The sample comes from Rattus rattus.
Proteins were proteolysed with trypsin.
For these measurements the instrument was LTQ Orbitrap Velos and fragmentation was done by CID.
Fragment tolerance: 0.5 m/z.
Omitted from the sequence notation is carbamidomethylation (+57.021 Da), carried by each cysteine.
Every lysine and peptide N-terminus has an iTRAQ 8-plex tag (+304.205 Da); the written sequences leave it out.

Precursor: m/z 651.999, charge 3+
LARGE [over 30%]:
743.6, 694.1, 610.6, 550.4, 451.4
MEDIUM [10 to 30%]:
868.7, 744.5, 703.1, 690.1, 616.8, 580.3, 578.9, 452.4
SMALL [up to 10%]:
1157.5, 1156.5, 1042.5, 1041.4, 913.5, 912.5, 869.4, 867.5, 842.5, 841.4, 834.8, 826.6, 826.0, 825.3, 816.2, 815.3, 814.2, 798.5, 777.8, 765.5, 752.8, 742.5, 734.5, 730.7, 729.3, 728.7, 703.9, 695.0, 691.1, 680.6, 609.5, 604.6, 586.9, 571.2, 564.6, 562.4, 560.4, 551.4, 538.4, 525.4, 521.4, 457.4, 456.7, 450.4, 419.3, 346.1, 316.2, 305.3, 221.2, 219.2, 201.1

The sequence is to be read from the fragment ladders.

Charge 3+ and m/z 651.999 put the neutral mass of the precursor at 1952.975 Da.

y ions read from the C-terminal end; the starting point is water plus a proton (19.018):
y1 451.4: +432.4 = K(+304.21)
y2 550.4: +99.0 = V
y4 798.5: +248.1 = tentatively F + T, or M(+15.99) + T, order unknown
Interval from the last y ion to the full peptide (MH+): 1155.5 = a gap of unknown composition

The b series goes from the N-terminus, and its starting value is a proton (1.007):
b1 419.3: +418.3 = N with the terminal +304.21
b3 742.5: +323.2 = tentatively C(+57.02) + Y, or H + W, order unknown
b4 841.4: +98.9 = V
b5 912.5: +71.1 = A
b6 1041.4: +128.9 = E
b7 1156.5: +115.1 = D

Sequence with mass gaps: N[323.2 Da]VAED[248.1 Da]VK.

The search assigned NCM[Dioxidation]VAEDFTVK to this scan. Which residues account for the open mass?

C[Carbamidomethyl]M[Dioxidation] weighs 323.061, for the gap of 323.2.
FT weighs 248.116, for the gap of 248.1.
Its calculated mass is 1952.980 Da, and the precursor gives 1952.975.

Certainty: 90%
Interpreted peaks: b1 419.3; y1 451.4; y1 isotope 452.4; b6++ 521.4; y2 550.4; y2 isotope 551.4; b2-NH3 562.4; b7++ 578.9; b9-H2O++ 694.1; b9++ 703.1; b3 742.5; b10-H2O++ 743.6; b10++ 752.8; y4 798.5; b4 841.4; b4 isotope 842.5; b5 912.5; b6 1041.4; b7 1156.5; b7 isotope 1157.5